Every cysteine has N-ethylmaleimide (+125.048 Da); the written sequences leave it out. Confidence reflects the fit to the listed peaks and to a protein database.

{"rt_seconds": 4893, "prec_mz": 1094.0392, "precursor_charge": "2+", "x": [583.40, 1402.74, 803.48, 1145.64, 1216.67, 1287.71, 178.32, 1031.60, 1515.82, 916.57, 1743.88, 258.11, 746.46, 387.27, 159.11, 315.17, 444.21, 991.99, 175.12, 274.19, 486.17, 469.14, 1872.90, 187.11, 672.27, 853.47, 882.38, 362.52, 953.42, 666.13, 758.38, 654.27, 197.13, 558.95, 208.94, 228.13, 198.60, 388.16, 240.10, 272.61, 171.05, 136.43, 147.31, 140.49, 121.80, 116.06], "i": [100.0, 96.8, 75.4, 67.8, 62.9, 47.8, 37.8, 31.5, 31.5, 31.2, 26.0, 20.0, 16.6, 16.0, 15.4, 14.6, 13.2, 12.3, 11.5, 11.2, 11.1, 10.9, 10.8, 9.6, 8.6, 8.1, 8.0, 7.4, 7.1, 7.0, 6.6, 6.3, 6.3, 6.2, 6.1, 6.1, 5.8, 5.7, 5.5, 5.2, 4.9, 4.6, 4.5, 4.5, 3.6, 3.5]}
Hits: {"SVQECIDAANDIGYPVIVR": "99%"}
Modifications: only the fixed ones | Chemical formula: C95H151N25O32S | Monoisotopic mass: 2186.0678 Da | Precursor mass error: -1.8 ppm | Cleavages seen: 16 of 18 | Measured neutral mass: 2186.064 Da | Peptide ends: one end was not made by the enzyme | Order taken from the database: S1-V2, P15-V16
Peak assignments: a2+ 159.11 | y1+ 175.12 | b2+ 187.11 | internal PV 197.13 | internal QE 258.11 | y2+ 274.19 | b3+ 315.17 | y3+ 387.27 | b4+ 444.21 | internal QEC 486.17 | y5+ 583.40 | b5-H2O+ 654.27 | b5+ 672.27 | y6+ 746.46 | y7+ 803.48 | b7-H2O+ 882.38 | y8+ 916.57 | b8-H2O+ 953.42 | y17-H2O++ 991.99 | y9+ 1031.60 | y10+ 1145.64 | y11+ 1216.67 | y12+ 1287.71 | y13+ 1402.74 | y14+ 1515.82 | y15+ 1743.88 | y16+ 1872.90

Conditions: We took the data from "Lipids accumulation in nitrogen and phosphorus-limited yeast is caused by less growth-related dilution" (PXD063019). The study's record names Yarrowia lipolytica and Rhodotorula toruloides. Conditions of this sample: strain: IFO0880; material: cells; method: label-free data-dependent acquisition, Orbitrap Fusion Lumos. enzyme=trypsin. Fragmentation was carried out by HCD.